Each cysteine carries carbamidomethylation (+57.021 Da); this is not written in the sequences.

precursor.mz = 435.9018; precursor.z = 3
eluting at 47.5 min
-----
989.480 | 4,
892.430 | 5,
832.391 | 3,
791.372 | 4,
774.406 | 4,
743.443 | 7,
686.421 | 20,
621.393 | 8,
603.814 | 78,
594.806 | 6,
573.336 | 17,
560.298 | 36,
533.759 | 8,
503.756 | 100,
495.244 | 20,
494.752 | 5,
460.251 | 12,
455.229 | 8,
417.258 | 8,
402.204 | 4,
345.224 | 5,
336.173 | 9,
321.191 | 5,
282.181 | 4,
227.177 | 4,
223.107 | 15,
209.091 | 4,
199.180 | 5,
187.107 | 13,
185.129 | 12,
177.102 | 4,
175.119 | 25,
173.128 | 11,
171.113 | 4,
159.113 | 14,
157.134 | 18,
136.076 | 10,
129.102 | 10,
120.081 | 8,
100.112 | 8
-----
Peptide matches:
- VSLPTSFRNER, very strong
Molecular formula: C56H92N18O18
Precursor mass error: -0.1 ppm
Intensity explained: 62%
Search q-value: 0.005
Protein: VWFD domain-containing protein (CAUS1442_LOCUS2812, A0A7R9WQ56)
Location: 905-915
Organism: Craspedostauros australis
Neutral mass: 1304.684 Da
Stretches of unproven order: T5-E10
Explained peaks: 503.76 y8²⁺, 603.81 y10²⁺, 560.30 y9²⁺, 175.12 y1, 495.24 y8-NH3²⁺, 159.11 a2, 187.11 b2, 336.17 y8³⁺, 120.08 F immonium, 455.23 y7²⁺, 594.81 y10-H2O²⁺, 892.43 y7-NH3, 494.75 y8-H2O²⁺, 282.18 b3-H2O, 989.48 y8-NH3, 791.37 y6-NH3

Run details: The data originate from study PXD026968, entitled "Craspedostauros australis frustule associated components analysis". Sample organism: Craspedostauros australis. Protein cleavage by trypsin. Spectra from Q Exactive HF.